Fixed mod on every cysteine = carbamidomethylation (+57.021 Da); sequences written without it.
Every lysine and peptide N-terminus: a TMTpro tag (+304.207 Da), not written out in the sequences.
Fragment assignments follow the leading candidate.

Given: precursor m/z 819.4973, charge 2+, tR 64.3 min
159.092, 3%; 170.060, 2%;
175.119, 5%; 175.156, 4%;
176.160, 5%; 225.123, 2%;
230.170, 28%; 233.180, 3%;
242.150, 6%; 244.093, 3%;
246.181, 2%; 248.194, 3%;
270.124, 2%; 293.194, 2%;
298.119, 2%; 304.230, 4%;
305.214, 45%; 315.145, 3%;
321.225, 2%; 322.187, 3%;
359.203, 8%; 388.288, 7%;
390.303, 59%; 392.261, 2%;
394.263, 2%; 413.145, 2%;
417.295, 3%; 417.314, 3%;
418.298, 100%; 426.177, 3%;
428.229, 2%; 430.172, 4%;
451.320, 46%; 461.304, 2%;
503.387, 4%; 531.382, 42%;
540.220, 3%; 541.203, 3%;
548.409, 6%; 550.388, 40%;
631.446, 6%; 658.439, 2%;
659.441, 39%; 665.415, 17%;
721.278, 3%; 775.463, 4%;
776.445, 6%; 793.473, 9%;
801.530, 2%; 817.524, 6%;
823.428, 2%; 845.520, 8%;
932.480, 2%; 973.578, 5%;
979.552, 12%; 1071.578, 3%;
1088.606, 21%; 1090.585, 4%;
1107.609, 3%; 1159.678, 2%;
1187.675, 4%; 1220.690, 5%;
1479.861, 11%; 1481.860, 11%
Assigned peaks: 451.320: y1, 550.388: y2, 665.415: y3, 793.473: y4, 979.552: y5, 1107.609: y6, 1220.690: y7, 418.298: b1, 531.382: b2, 659.441: b3, 845.520: b4, 973.578: b5, 1088.606: b6, 1187.675: b7, 775.463: y4-18, 776.445: y4-17, 1090.585: y6-17, 1071.578: b6-17, 390.303: a1, 503.387: a2, 631.446: a3, 817.524: a4, 1159.678: a7, 242.150: internal IQ, 244.093: internal QD, 315.145: internal QW, 428.229: internal IQW, 430.172: internal WQD, 159.092: imm. W, 305.214: tag ion
Top hit: IIQWQDVK
Match confidence: firm
Next best: n/a
Chemical formula: C64[13C]14H126N14[15N]4O19 | Error: +0.2 ppm | Bonds covered: 7 of 7 | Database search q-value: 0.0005 | Protein match: Murinoglobulin 1 (Mug1, D4A6E3) | Protein positions: 175-182 | Organism: Rattus norvegicus | Measured neutral mass: 1636.980 Da | Residues whose order the peaks leave open: none

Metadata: Biological source: Rattus norvegicus. Experimental condition: material: whole brain. Cleavage enzyme: trypsin. Instrument used: Orbitrap Fusion. Fragmentation used: HCD.